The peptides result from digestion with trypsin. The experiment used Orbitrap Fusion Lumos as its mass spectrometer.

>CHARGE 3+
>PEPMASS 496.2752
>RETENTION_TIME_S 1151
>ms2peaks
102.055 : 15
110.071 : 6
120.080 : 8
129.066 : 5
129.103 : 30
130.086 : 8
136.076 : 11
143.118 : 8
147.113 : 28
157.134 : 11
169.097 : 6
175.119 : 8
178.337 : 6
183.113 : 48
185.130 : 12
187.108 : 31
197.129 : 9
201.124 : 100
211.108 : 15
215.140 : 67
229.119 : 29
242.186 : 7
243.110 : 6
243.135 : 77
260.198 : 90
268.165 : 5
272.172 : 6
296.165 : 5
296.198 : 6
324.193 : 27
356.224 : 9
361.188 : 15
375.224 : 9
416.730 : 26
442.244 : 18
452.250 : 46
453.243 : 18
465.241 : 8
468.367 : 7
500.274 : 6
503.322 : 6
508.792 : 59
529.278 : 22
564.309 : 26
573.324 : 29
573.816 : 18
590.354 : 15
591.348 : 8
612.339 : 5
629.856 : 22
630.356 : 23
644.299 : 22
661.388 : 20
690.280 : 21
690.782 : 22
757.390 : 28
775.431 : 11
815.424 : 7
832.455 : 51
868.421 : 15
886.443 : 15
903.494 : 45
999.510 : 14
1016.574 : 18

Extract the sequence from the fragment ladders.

For precursor m/z 496.2752 and charge 3+: neutral mass 1485.804 Da.

y fragments, read from the C-terminus, starting with one water and one proton (19.018):
y1 147.113: +128.095 = K
y2 260.198: +113.085 = L/I
y3 375.224: +115.026 = D
y4 503.322: +128.098 = K
y5 590.354: +87.032 = S
y6 661.388: +71.034 = A
y7 775.431: +114.043 = N
y8 832.455: +57.024 = G
y9 903.494: +71.039 = A
y10 1016.574: +113.080 = L/I
MH+ - last y ion: 470.24 = a gap, not read here

The steps fix [470.24 Da]LAGNASKDLK, where a mass stands for residues that they leave open. Read L as L or I.

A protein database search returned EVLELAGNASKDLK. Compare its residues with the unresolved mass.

470.24 Da is EVLE, whose residues add up to 470.238.
The whole peptide comes to 1485.804 Da, against 1485.804 measured.

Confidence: 99%
Annotated peaks:
102.06 → a1
129.07 → internal-AG
129.10 → y1-H2O
130.09 → y1-NH3
147.11 → y1
157.13 → internal-LA-CO
185.13 → internal-LA
201.12 → a2
211.11 → b2-H2O
215.14 → internal-LE-CO
229.12 → b2
242.19 → y2-H2O
243.11 → internal-AGN
243.14 → internal-LE
260.20 → y2
324.19 → b3-H2O
375.22 → y3
416.73 → y8^2
452.25 → y9^2
500.27 → y10-NH3^2
503.32 → y4
508.79 → y10^2
564.31 → y11-H2O^2
573.32 → y5-NH3
590.35 → y5
629.86 → y12^2
630.36 → y12^2 iso1
661.39 → y6
775.43 → y7
815.42 → y8-NH3
832.46 → y8
903.49 → y9
1016.57 → y10